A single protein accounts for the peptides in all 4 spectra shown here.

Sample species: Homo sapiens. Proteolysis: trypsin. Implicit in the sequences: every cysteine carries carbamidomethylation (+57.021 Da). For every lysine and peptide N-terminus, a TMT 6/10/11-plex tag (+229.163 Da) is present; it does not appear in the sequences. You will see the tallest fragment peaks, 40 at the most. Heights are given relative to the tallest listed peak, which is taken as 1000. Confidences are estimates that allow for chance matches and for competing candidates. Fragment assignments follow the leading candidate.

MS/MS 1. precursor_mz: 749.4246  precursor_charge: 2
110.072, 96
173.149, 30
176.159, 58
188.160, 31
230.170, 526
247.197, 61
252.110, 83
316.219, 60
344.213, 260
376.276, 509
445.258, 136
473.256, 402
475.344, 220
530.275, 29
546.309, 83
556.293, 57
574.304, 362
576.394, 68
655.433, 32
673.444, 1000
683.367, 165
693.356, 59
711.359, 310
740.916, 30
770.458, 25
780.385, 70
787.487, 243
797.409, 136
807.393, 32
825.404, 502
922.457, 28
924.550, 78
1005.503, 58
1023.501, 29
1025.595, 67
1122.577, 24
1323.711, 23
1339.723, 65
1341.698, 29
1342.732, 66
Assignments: 376.28: y1 +K, 475.34: y2 +V, 576.39: y3 +T, 673.44: y4 +P, 787.49: y5 +N, 924.55: y6 +H, 1025.60: y7 +T, 344.21: b1 +N, 473.26: b2 +E, 574.30: b3 +T, 711.36: b4 +H, 825.40: b5 +N, 922.46: b6 +P, 1023.50: b7 +T, 1122.58: b8 +V, 655.43: y4-18, 770.46: y5-17, 556.29: b3-18, 693.36: b4-18, 807.39: b5-18, 1005.50: b7-18, 316.22: a1, 445.26: a2, 546.31: a3, 683.37: a4, 797.41: a5, 740.92: parent-17^2, 252.11: internal HN, 110.07: imm H, 230.17: whole tag
Top hit: NETHNPTVK (99%)

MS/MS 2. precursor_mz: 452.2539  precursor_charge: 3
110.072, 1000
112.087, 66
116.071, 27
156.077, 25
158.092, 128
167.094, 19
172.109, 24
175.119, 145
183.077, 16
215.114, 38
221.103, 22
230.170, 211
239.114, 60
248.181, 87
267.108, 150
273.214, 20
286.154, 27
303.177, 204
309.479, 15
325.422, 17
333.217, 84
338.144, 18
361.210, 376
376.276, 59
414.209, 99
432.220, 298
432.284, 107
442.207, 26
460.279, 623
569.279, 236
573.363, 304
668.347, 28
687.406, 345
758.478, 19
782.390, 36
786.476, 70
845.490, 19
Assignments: 175.12: y1 +R, 303.18: y3 +AG, 432.22: y4 +E, 569.28: y5 +H, 668.35: y6 +V, 782.39: y7 +N, 361.21: b1 +M, 460.28: b2 +V, 573.36: b3 +I, 687.41: b4 +N, 786.48: b5 +V, 158.09: y1-17, 215.11: y2-17, 286.15: y3-17, 414.21: y4-18, 333.22: a1, 432.28: a2, 758.48: a5, 239.11: internal HE-28, 267.11: internal HE, 338.14: internal HEA, 110.07: imm H, 112.09: imm R-17, 230.17: whole tag
Top hit: MVINVHEAGR (99%)

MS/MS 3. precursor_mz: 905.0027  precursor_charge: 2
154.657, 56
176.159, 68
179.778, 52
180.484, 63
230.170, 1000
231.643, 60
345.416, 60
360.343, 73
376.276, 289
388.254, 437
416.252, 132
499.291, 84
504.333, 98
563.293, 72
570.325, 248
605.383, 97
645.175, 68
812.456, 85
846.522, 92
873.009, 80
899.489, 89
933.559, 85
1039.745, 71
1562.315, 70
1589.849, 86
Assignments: 376.28: y1 +K, 504.33: y2 +Q, 605.38: y3 +T, 846.52: y5 +LQ, 933.56: y6 +S, 416.25: b1 +W, 563.29: b2 +M[Oxidation], 499.29: b2-64, 570.33: b3-64, 812.46: b5-64, 899.49: b6-64, 388.25: a1, 873.01: parent-64^2, 230.17: whole tag
Top hit: WM[Oxidation]ALESLQTQK (99%)

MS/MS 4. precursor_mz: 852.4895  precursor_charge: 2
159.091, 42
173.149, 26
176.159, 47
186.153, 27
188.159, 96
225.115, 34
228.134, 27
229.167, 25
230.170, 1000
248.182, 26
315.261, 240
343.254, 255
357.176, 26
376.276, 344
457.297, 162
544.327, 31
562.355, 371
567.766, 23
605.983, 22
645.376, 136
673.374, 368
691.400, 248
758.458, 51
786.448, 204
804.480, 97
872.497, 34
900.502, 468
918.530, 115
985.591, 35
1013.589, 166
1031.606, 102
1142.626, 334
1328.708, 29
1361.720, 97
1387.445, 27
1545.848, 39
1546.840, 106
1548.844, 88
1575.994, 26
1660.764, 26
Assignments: 376.28: y1 +K, 562.36: y2 +W, 691.40: y3 +E, 804.48: y4 +I, 918.53: y5 +N, 1031.61: y6 +L, 1361.72: y9 +NSE, 343.25: b1 +L, 457.30: b2 +N, 544.33: b3 +S, 673.37: b4 +E, 786.45: b5 +L, 900.50: b6 +N, 1013.59: b7 +I, 1142.63: b8 +E, 1328.71: b9 +W, 315.26: a1, 645.38: a4, 758.46: a5, 985.59: a7, 228.13: internal LN, 357.18: internal ELN, 159.09: imm W, 230.17: whole tag
Top hit: LNSELNIEWK (99%)

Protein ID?
Hepatocyte growth factor receptor (MET, P08581).

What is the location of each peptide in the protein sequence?
MVINVHEAGR (775-784), LNSELNIEWK (903-912), NETHNPTVK (1171-1179), WMALESLQTQK (1249-1259).

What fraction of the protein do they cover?
3% coverage, from 40 of 1390 residues.